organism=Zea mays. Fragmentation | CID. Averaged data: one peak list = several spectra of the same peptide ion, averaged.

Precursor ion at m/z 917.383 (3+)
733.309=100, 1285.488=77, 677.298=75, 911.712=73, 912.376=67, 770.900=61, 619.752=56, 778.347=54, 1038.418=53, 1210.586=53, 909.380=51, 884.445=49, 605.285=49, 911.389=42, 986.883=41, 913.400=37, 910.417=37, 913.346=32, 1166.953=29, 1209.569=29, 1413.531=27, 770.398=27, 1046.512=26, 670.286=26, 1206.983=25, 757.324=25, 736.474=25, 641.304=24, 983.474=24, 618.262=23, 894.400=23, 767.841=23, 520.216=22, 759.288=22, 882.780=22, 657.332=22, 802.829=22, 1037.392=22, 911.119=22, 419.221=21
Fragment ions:
m/z 419.221: y4
m/z 677.298: y6
m/z 778.347: y7
m/z 909.380: y8
m/z 1038.418: y9
m/z 1285.488: y11
m/z 1413.531: y12
m/z 894.400: b8
m/z 619.752: b11++
m/z 733.309: b13++
m/z 986.883: b17++
m/z 1037.392: b18++
m/z 912.376: b16-H2O++
m/z 911.712: parent-NH3+++
Candidates, best first: {"PIEQASHMNDDVQSC[Carbamidomethyl]EMTEEANSK": 0.90}
Chemical formula: C108H172N32O46S3 | Matched intensity: 48% | Cleavages seen: 9 of 23 | Stretches of unproven order: P1-M8, N9-D11, S14-C15, A21-K24